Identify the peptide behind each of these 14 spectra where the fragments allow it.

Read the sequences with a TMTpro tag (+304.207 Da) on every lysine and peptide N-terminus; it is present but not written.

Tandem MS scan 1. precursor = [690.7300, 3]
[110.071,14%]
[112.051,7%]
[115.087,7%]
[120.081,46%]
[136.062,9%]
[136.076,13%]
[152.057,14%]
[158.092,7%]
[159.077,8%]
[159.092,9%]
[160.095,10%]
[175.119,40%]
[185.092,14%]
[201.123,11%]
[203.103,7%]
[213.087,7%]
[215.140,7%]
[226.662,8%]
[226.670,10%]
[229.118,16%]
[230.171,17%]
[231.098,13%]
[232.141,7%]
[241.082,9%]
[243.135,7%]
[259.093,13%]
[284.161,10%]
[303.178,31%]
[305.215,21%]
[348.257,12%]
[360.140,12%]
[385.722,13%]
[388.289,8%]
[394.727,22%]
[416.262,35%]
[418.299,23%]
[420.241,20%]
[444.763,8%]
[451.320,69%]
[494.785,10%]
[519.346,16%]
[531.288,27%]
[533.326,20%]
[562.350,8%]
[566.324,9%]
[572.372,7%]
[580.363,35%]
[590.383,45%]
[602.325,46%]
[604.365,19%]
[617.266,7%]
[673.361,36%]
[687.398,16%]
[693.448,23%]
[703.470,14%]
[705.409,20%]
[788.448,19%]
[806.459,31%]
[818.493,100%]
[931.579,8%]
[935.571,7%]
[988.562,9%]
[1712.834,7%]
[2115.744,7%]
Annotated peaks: y1 = 451.320, y2 = 580.363, b5 = 806.459, y3 = 693.448, intact tag = 305.215, b2 = 533.326, b1 = 420.241, b4 = 705.409, b5-H2O = 788.448, b3 = 604.365, b4-H2O = 687.398, int(TEE) = 360.140, b7-H2O = 988.562, y2-H2O = 562.350, y5 = 935.571
Interpretation: N[+0.9840]LATTVTEEILEK
Certainty: 0.99
Elemental formula: C79[13C]14H158N16[15N]4O31
Share of listed intensity explained: 28%

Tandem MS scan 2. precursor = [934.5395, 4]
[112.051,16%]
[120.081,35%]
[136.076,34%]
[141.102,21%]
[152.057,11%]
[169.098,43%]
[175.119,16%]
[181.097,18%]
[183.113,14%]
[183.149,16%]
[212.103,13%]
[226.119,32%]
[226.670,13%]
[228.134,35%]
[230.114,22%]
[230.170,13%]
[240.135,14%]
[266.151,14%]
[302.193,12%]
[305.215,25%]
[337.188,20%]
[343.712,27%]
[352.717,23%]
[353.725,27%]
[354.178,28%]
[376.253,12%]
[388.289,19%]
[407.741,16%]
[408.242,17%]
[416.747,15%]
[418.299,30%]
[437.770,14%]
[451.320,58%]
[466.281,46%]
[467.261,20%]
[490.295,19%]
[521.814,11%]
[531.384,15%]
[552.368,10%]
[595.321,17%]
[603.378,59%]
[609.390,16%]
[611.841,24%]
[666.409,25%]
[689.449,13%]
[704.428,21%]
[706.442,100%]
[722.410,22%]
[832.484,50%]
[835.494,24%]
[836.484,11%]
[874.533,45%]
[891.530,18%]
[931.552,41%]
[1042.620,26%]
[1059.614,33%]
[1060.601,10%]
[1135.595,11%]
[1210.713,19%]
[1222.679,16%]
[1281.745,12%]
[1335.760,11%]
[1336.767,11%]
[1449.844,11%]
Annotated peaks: y4 = 706.442, b4 = 603.378, y1 = 451.320, b6 = 832.484, y6 = 874.533, int(AP) = 169.098, b7 = 931.552, int(QV) = 228.134, imm Y = 136.076, b8 = 1059.614, int(PQ) = 226.119, int(PQQ) = 354.178, y4²⁺ = 353.725, y8 = 1042.620, intact tag = 305.215, int(TQ) = 230.114, b5 = 704.428, int(AP-CO) = 141.102, int(LPQQ) = 467.261, int(APAP) = 337.188, y10 = 1210.713, b3 = 490.295, int(PQQLQ) = 595.321, y3 = 609.390, b9 = 1222.679, y6²⁺ = 437.770, int(APA) = 240.135, int(PAP) = 266.151, int(TQ-H2O) = 212.103, b1 = 376.253, y11 = 1281.745, y8²⁺ = 521.814, b10 13C = 1336.767, b10 = 1335.760, y2 = 552.368
Interpretation: AGGITQVQYILPTLPQQLQVAPAPAPAPGTK at M+1
Certainty: 0.75
Lower-ranked matches: AGGITQVQYILPTLPQ[+0.9840]QLQVAPAPAPAPGTK (prob. 0.05); AGGITQVQYILPTLPQQ[+0.9840]LQVAPAPAPAPGTK (prob. 0.05); AGGITQVQYILPTLPQQLQ[+0.9840]VAPAPAPAPGTK (prob. 0.05)

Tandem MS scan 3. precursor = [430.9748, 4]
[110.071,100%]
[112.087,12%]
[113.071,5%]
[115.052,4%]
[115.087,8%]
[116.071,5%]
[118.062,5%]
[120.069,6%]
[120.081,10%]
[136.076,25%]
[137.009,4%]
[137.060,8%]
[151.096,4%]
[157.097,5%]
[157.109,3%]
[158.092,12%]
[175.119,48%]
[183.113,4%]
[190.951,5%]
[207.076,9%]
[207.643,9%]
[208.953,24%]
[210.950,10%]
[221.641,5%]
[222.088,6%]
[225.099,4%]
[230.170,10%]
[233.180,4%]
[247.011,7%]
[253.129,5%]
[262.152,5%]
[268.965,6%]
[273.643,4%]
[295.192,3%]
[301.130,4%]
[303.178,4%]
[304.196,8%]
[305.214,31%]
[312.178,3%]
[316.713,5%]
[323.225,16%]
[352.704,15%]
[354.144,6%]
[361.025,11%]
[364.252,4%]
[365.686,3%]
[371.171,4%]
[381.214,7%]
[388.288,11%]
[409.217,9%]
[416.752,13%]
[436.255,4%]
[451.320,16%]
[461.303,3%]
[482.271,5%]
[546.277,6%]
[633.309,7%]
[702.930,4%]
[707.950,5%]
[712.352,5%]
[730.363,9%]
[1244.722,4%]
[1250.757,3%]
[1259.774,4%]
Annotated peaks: imm H = 110.071, y1 = 175.119, intact tag = 305.214, b3²⁺ = 352.704, imm R-NH3 = 112.087, y1-NH3 = 158.092, imm F = 120.081, y3 = 409.217, y6 = 730.363, y5 = 633.309, b4²⁺ = 381.214, y4 = 546.277, y6-H2O = 712.352, y2 = 262.152, y4²⁺ = 273.643, y1-H2O = 157.109, b2²⁺ = 295.192, y6²⁺ = 365.686
Interpretation: QRN[+0.9840]GVMPSHFSR
Certainty: 0.95
Elemental formula: C67[13C]7H118N22[15N]2O21S
Share of listed intensity explained: 47%

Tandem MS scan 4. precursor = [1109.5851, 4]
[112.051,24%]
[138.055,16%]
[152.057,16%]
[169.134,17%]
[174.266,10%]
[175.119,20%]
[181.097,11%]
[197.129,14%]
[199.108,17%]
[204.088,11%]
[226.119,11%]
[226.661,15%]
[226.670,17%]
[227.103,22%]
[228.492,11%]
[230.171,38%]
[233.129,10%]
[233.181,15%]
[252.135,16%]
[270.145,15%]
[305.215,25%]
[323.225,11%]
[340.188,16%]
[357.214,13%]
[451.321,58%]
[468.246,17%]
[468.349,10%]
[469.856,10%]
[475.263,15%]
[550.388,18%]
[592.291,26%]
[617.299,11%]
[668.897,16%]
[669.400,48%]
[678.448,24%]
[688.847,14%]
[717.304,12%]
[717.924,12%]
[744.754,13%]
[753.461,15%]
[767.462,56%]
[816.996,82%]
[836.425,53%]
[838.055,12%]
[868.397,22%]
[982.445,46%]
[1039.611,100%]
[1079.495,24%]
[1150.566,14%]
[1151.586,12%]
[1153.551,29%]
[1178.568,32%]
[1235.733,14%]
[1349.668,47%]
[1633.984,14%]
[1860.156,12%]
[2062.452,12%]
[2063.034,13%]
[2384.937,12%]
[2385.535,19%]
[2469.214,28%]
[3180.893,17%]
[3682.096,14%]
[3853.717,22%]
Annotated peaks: b10²⁺ = 816.996, b9²⁺ = 767.462, y7 = 836.425, b7²⁺ = 669.400, y12 = 1349.668, y10 = 1153.551, intact tag = 305.215, y1 = 175.119, int(PELQ) = 468.246, int(PTA-H2O) = 252.135, int(PEL) = 340.188, y4 = 475.263, int(PTA) = 270.145, b8²⁺ = 717.924
Interpretation: SSVKTPEPVVPTAPELQPSTSTDQPVTSEPTYQATR at M+1
Certainty: 0.85
Elemental formula: C181[13C]14H315N45[15N]4O67
Share of listed intensity explained: 32%

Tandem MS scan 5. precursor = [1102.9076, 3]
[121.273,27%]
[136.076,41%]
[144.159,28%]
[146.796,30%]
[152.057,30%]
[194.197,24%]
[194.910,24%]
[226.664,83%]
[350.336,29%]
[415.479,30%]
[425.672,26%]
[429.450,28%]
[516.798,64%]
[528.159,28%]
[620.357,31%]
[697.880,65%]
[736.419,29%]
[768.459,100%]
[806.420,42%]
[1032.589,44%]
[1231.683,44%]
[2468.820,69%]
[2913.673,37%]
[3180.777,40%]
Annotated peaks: y4 = 768.459, b7 = 1032.589, b9 = 1231.683, b5 = 806.420, imm Y = 136.076, b3 = 620.357
Interpretation: VTN[+0.9840]GELLAQYMADAASELGPTTPYGK
Certainty: 0.60

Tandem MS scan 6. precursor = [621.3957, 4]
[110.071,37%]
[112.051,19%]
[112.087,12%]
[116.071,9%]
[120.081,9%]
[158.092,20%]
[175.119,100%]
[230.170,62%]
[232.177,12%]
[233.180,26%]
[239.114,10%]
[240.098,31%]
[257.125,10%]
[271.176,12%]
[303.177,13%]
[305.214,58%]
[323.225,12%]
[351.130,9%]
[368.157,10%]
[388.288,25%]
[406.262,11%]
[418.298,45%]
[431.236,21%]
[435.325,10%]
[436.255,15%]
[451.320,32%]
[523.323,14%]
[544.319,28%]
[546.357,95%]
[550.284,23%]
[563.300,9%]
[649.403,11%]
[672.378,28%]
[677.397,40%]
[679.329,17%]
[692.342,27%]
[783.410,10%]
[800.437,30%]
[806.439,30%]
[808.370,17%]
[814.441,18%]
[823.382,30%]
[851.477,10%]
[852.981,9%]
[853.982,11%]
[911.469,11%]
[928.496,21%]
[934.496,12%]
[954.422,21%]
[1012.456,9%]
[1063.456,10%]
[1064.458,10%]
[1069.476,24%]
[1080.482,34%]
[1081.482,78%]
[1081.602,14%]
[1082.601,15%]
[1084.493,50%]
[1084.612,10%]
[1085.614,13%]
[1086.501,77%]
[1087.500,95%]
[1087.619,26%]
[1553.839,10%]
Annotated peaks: y1 = 175.119, intact tag = 305.214, y1-NH3 = 158.092, y7 = 814.441, imm R-NH3 = 112.087
Interpretation: KKQGIVTPIEAQTR at M+1
Certainty: 0.30

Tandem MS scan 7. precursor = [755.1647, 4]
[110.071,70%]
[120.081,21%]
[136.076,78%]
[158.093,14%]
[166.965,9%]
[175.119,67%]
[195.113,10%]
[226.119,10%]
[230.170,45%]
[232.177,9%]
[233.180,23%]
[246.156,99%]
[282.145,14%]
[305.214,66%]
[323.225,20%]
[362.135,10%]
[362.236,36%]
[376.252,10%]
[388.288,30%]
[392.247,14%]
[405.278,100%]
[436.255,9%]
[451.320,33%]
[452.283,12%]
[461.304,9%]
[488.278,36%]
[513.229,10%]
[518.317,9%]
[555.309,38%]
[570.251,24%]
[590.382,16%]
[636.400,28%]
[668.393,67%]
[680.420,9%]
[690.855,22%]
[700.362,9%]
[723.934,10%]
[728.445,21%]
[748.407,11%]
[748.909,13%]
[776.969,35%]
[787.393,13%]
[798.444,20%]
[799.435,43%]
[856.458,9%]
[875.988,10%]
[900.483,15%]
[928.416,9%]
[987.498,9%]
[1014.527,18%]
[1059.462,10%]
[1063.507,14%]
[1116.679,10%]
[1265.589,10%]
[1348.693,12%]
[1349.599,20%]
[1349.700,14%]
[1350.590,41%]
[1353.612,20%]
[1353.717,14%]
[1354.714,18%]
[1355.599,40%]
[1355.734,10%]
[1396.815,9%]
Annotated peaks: imm Y = 136.076, b3 = 668.393, intact tag = 305.214, b4 = 799.435, b2 = 555.309, y8²⁺ = 776.969, y1 = 451.320, y5²⁺ = 636.400, y7²⁺ = 728.445, b6 = 1014.527, b5 = 900.483, b1 = 392.247, int(PPS) = 282.145, y8³⁺ = 518.317
Interpretation: SYLMTNYESAPPSPQYKK at M+1
Certainty: 0.99
Elemental formula: C119[13C]21H217N25[15N]6O39S
Share of listed intensity explained: 31%

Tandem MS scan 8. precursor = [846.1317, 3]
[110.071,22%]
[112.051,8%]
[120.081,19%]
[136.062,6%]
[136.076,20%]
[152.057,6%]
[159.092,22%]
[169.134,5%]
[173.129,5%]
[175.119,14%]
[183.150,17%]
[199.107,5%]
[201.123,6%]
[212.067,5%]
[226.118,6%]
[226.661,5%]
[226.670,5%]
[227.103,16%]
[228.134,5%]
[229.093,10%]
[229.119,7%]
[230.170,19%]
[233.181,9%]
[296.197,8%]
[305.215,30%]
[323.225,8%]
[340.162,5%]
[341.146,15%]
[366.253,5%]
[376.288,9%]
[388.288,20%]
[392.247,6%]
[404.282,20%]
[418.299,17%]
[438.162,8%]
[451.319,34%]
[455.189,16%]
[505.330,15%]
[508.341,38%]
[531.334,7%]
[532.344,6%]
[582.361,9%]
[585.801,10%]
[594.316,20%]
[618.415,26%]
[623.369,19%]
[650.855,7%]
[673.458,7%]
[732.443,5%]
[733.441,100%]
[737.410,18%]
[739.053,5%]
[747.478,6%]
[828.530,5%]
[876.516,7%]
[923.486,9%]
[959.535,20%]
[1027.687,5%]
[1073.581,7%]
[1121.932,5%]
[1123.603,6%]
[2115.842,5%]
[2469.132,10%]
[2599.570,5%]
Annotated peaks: b4 = 733.441, y2 = 508.341, y1 = 451.319, intact tag = 305.215, b3 = 618.415, imm W = 159.092, b6 = 959.535, b1 = 404.282, y3 = 623.369, y4 = 737.410, int(PE) = 227.103, int(PENN) = 455.189, int(PEN) = 341.146, b2 = 505.330, int(NN) = 229.093, a1 = 376.288, y5 = 923.486, int(ID) = 229.119, b7 = 1073.581, int(IS) = 201.123, y7 = 1123.603, int(NL) = 228.134, int(PE-CO) = 199.107, int(IS-CO) = 173.129
Interpretation: VTIDPENNLISIWNN[+0.9840]GK
Certainty: 0.99
Elemental formula: C101[13C]14H184N24[15N]4O35
Share of listed intensity explained: 55%

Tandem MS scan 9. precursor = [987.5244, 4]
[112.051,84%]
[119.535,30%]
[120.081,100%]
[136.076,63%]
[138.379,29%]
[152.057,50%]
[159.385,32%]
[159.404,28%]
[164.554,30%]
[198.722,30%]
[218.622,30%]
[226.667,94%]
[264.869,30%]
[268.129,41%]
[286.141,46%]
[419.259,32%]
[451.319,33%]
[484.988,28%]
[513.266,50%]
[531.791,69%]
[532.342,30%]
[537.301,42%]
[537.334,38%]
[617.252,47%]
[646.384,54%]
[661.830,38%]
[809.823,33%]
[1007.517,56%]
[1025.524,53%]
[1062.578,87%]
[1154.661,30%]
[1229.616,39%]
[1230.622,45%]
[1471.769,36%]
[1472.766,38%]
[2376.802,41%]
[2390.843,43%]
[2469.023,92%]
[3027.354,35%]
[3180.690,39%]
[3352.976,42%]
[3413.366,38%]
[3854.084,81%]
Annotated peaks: imm F = 120.081, y10 = 1062.578, y10²⁺ = 531.791, imm Y = 136.076, b6-H2O = 1007.517, b3 = 646.384, b6 = 1025.524, int(PST) = 286.141, b8 13C = 1230.622, int(PST-H2O) = 268.129, b8 = 1229.616, y15 13C = 1472.766, y15 = 1471.769, b1 = 419.259, b2 = 532.342
Interpretation: NLNYDTFGLAVPSTLPAGPEIGPSPAPPYGLFVGGR at M+1
Certainty: 0.60

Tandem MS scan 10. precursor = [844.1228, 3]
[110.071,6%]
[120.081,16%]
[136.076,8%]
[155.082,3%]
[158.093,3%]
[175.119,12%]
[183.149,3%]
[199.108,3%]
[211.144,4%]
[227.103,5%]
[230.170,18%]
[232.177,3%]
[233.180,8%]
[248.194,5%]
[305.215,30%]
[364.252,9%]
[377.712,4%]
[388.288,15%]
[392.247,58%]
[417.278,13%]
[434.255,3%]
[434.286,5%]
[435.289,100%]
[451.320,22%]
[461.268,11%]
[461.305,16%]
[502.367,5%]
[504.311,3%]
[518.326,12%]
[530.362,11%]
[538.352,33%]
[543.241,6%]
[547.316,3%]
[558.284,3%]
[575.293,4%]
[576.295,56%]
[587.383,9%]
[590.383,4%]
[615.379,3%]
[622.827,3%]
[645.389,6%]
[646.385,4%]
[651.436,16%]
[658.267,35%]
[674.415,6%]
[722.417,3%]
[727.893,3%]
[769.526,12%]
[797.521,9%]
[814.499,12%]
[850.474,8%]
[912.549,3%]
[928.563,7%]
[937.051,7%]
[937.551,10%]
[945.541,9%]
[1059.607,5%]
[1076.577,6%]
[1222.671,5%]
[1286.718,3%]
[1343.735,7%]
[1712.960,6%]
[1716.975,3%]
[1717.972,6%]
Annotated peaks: b1 = 392.247, b3 = 658.267, y2 = 538.352, intact tag = 305.215, y1 = 451.320, y3 = 651.436, y4 = 814.499, y11²⁺ 13C = 937.551, a1 = 364.252, int(PKGPL) = 797.521, int(PKG) = 587.383, y5 = 945.541, imm Y = 136.076, y11²⁺ = 937.051, int(PKGPLM) = 928.563, y9 = 1343.735, int(DPK) = 645.389, b2 = 543.241, y6 = 1076.577, b6²⁺ = 622.827, b8²⁺ = 727.893, y8 = 1286.718
Interpretation: SC[+47.9847]DPKGPLMMYISK
Certainty: 0.90
Elemental formula: C92[13C]21H187N19[15N]6O32S3
Share of listed intensity explained: 42%

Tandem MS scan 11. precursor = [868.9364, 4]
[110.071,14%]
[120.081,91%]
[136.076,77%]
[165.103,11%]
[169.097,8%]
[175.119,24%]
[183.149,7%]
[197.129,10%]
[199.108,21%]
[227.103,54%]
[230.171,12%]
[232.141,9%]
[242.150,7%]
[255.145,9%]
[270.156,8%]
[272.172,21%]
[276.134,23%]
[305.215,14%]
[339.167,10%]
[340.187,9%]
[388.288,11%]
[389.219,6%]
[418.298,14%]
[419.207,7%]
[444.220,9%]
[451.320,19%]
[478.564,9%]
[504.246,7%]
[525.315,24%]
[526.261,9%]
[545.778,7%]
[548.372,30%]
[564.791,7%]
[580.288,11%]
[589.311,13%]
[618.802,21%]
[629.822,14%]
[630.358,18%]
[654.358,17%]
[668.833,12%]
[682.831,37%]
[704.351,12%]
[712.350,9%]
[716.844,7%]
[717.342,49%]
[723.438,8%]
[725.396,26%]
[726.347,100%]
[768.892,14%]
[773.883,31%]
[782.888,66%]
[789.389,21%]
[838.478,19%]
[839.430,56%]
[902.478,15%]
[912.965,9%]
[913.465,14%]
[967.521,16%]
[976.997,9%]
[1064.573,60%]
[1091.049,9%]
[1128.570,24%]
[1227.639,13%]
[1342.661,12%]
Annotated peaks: b10²⁺ = 726.347, imm F = 120.081, imm Y = 136.076, b11²⁺ = 782.888, y10-CH4SO = 1064.573, b12²⁺ = 839.430, int(PE) = 227.103, b10-H2O²⁺ = 717.342, b9²⁺ = 682.831, b11-H2O²⁺ = 773.883, y7-CH4SO = 725.396, y10 = 1128.570, y1 = 175.119, y5-CH4SO = 525.315, int(FQ) = 276.134, y7 = 789.389, b8²⁺ = 618.802, y2 = 272.172, int(PE-CO) = 199.108, y8-CH4SO = 838.478, y6-CH4SO = 654.358, y9-CH4SO = 967.521, y8 = 902.478, intact tag = 305.215, b13²⁺ 13C = 913.465, y5 = 589.311, y11-CH4SO = 1227.639, y12-CH4SO = 1342.661, int(PEI) = 340.187, b13²⁺ = 912.965, b16²⁺ = 1091.049, y2-NH3 = 255.145, b14²⁺ = 976.997, b6²⁺ = 526.261, y3 = 419.207, int(FQID) = 504.246, int(QI) = 242.150, y10²⁺ = 564.791, int(LFQ) = 389.219
Interpretation: QRDSEMGQQSLLFQIDYPEIAEGIM[+15.9949]PR at M+1
Certainty: 0.99
Elemental formula: C144[13C]7H240N38[15N]2O49S2
Share of listed intensity explained: 78%

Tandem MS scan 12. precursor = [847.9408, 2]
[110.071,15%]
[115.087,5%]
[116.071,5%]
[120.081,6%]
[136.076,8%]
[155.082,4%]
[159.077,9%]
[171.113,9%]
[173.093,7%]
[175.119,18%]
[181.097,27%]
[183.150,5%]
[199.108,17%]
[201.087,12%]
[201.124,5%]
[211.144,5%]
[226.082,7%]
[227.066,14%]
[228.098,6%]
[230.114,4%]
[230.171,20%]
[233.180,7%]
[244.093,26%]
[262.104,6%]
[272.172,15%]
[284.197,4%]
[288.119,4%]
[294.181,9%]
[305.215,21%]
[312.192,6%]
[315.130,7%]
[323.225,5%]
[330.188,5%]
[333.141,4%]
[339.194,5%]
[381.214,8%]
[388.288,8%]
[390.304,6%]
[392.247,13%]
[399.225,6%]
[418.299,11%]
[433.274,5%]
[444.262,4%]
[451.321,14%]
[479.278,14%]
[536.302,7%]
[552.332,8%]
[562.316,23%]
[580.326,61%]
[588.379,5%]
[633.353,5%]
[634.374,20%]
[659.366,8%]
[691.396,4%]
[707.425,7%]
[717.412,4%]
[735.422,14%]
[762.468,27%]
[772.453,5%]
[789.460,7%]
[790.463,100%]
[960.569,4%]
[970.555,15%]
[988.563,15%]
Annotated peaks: b5 = 790.463, b3 = 580.326, a5 = 762.468, y2-H2O = 244.093, b3-H2O = 562.316, intact tag = 305.215, b7 = 988.563, b7-H2O = 970.555, b2 = 479.278, b1 = 392.247, int(TPL-H2O) = 294.181, a3 = 552.332, b4-H2O = 659.366, y3-H2O = 315.130, int(STPL) = 399.225, int(TPL) = 312.192, y2 = 262.104, b5-H2O = 772.453, int(SAE) = 288.119, y3 = 333.141, a7 = 960.569
Interpretation: SSTPLPTISSSAEN
Certainty: 0.99
Elemental formula: C65[13C]7H120N16[15N]2O28
Share of listed intensity explained: 50%

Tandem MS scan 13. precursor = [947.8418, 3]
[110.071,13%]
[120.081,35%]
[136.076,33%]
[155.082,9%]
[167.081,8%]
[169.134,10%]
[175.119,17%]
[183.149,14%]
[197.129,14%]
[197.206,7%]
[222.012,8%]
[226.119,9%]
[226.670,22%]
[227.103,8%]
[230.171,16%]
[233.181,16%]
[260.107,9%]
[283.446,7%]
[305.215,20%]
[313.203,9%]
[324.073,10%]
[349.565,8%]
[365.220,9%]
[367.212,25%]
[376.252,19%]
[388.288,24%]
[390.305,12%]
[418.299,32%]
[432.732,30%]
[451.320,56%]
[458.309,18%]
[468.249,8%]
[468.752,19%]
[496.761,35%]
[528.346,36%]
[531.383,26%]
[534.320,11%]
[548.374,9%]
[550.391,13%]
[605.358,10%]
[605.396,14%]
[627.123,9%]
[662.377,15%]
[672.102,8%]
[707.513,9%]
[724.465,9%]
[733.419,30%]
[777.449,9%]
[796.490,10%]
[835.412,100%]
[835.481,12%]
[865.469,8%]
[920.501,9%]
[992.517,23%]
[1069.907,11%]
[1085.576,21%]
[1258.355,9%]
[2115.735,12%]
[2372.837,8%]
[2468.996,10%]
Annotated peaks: y1 = 451.320, imm Y = 136.076, b6 = 733.419, b9 = 992.517, intact tag = 305.215, b5 = 662.377, y2 = 550.391, b3 = 534.320, b4 = 605.358, y4-CH4SO = 796.490
Interpretation: SAAAGAMAGVMGAYLGSPIYM[+15.9949]VK at M+1
Certainty: 0.60
Lower-ranked matches: SAAAGAMAGVM[+15.9949]GAYLGSPIYMVK at M+1 (prob. 0.30)

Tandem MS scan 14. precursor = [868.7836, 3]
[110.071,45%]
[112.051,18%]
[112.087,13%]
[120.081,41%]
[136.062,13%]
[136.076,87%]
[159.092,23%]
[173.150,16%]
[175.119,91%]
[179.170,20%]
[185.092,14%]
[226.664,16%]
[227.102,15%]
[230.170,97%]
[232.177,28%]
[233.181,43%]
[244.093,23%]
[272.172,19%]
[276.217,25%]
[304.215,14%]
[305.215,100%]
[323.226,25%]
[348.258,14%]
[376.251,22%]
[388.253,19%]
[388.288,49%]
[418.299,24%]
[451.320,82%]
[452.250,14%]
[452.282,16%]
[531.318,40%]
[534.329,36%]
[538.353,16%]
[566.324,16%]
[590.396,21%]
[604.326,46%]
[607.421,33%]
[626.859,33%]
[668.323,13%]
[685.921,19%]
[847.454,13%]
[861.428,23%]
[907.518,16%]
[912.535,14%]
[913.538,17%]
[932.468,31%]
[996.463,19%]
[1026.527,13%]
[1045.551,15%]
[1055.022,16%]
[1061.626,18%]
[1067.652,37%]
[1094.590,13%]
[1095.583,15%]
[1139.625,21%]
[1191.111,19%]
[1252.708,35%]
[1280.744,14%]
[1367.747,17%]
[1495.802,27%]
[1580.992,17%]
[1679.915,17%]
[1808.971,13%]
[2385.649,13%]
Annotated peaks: intact tag = 305.215, y1 = 451.320, b3-CH4SO = 604.326, y6 = 1252.708, y2 = 607.421, y6²⁺ = 626.859, b6-CH4SO = 932.468, y8 = 1495.802, imm W = 159.092, b5-CH4SO = 861.428, y2-NH3 = 590.396, y5 = 1139.625, b6 = 996.463, y10 = 1679.915, y7 = 1367.747, b7-CH4SO = 1045.551, b1 = 452.250, y2²⁺ = 304.215, y13²⁺ = 1026.527, imm R-NH3 = 112.087, precursor-CH4SO³⁺ = 847.454, b3 = 668.323, y11 = 1808.971
Interpretation: M[+15.9949]TDQEAIQDLWQW[+31.9898]RK
Certainty: 0.45
Lower-ranked matches: M[+15.9949]TDQEAIQDLW[+31.9898]QWRK (prob. 0.40)

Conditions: The sample was taken from Homo sapiens. Sample conditions: strain: LNCaP; material: nuclear lysate. For digestion, trypsin was used. Tandem mass spectra were obtained on Orbitrap Exploris 480 by means of HCD fragmentation.